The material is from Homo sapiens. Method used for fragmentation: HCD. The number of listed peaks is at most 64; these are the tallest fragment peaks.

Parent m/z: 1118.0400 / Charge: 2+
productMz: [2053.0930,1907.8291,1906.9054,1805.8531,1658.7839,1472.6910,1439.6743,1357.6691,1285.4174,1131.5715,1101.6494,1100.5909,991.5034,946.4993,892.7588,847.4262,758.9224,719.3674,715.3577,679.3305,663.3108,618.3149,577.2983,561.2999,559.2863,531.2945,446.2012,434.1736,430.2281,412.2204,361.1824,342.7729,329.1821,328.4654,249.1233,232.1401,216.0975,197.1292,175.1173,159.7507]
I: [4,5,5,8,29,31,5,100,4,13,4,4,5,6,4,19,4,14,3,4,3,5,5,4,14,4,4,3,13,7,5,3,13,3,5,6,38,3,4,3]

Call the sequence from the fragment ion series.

Precursor (2+) at m/z 1118.0400: neutral mass 2234.065 Da.

The y series goes from the C-terminus, and its starting value is water plus a proton (19.018):
y1 175.1173: +156.0995 = R
y2 232.1401: +57.0228 = G
y3 361.1824: +129.0423 = E
y5 561.2999: +200.1175 = a mass that would fit L/I + S, or T + V
y6 618.3149: +57.0150 = G
y7 719.3674: +101.0525 = T
y8 847.4262: +128.0588 = Q
y9 946.4993: +99.0731 = V
y11 1131.5715: +185.0722 = a mass that would fit A + N, or G + Q
y13 1357.6691: +226.0976 = a mass that would fit E + P
y14 1472.6910: +115.0219 = D
y15 1658.7839: +186.0929 = W
y16 1805.8531: +147.0692 = F
y17 1906.9054: +101.0523 = T
From the last y ion to the intact peptide (MH+): 328.17 = a stretch that the mass alone does not identify

b ladder, starting at 1.007 for a proton, read from the N-terminus:
b2 216.0975: +215.0902 = a mass that would fit N + T, or Q + S
b3 329.1821: +113.0846 = L/I
b4 430.2281: +101.0460 = T
b5 577.2983: +147.0702 = F

Result: <215.0902>LTFWD<226.0976><185.0722>VQTG<200.1175>EGR, incomplete where a mass is shown. L stands for leucine or isoleucine, which have the same mass.

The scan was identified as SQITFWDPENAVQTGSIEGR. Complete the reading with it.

215.0902 = SQ (calculated 215.091)
226.0976 = PE (calculated 226.095)
185.0722 = NA (calculated 185.080)
200.1175 = SI (calculated 200.116)
Total: 2234.060 Da calculated, 2234.065 Da from the precursor.

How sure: 99%
Peak annotations: 175.1173 [y1]; 216.0975 [b2]; 232.1401 [y2]; 249.1233 [int TF]; 329.1821 [b3]; 361.1824 [y3]; 412.2204 [b4-H2O]; 430.2281 [b4]; 559.2863 [b5-H2O]; 561.2999 [y5]; 577.2983 [b5]; 618.3149 [y6]; 679.3305 [y13^2]; 719.3674 [y7]; 847.4262 [y8]; 946.4993 [y9]; 1131.5715 [y11]; 1357.6691 [y13]; 1472.6910 [y14]; 1658.7839 [y15]; 1805.8531 [y16]; 1906.9054 [y17]